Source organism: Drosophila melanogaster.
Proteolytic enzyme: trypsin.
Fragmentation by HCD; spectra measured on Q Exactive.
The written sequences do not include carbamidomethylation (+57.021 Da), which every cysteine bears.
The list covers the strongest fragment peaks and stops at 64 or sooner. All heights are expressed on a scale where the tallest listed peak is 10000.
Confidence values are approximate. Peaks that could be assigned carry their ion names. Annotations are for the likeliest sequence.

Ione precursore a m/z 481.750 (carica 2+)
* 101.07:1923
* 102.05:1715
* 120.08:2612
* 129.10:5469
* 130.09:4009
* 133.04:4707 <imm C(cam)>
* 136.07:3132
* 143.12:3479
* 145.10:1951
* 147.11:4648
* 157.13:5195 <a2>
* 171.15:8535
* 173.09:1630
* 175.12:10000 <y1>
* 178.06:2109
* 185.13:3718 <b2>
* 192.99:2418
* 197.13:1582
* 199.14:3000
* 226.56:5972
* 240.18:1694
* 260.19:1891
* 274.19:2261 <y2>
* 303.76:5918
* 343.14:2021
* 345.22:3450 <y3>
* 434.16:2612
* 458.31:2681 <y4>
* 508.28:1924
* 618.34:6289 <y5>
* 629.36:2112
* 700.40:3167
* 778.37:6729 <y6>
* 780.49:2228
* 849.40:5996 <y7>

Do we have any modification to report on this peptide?
No modifications to list.

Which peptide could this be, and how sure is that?
IACCLAVR
Conf.: 0.99

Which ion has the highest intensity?
It is y1 at m/z 175.12: the last residue (R), charge 1+.

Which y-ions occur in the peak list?
y1, y2, y3, y4, y5, y6 and y7.